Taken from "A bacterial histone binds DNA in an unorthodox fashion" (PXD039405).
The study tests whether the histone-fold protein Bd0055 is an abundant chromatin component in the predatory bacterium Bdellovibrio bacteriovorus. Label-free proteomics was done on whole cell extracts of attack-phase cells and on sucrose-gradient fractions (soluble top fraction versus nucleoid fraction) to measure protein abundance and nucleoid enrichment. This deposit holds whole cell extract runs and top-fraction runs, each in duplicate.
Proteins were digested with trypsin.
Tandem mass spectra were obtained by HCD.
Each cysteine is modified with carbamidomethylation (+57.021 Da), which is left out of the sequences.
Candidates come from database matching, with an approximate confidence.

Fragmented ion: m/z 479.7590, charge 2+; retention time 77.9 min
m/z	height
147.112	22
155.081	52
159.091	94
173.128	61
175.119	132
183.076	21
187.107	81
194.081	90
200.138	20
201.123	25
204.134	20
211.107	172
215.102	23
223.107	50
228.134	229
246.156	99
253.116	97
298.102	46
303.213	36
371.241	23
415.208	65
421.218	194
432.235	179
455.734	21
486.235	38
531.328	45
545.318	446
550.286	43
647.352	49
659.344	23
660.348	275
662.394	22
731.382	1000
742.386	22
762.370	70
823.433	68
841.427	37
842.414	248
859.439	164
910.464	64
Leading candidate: VQADLWAR (near certain)
Modifications: none | Monoisotopic mass: 957.5032 Da | Share of listed intensity explained: 76% | Backbone bonds with an ion: 7 of 7 | Protein match: Glycerol-3-phosphate dehydrogenase (glpD, Q6MR87) | Residues: 426-433 | Precursor neutral mass: 957.503 Da
Assigned peaks: 731.382 y6, 545.318 y4, 660.348 y5, 842.414 y7-NH3, 228.134 b2, 421.218 y7-H2O²⁺, 432.235 y3, 211.107 b2-NH3, 859.439 y7, 175.119 y1, 246.156 y2, 159.091 imm. W, 415.208 y3-NH3, 486.235 int(ADLW), 841.427 y7-H2O, 200.138 a2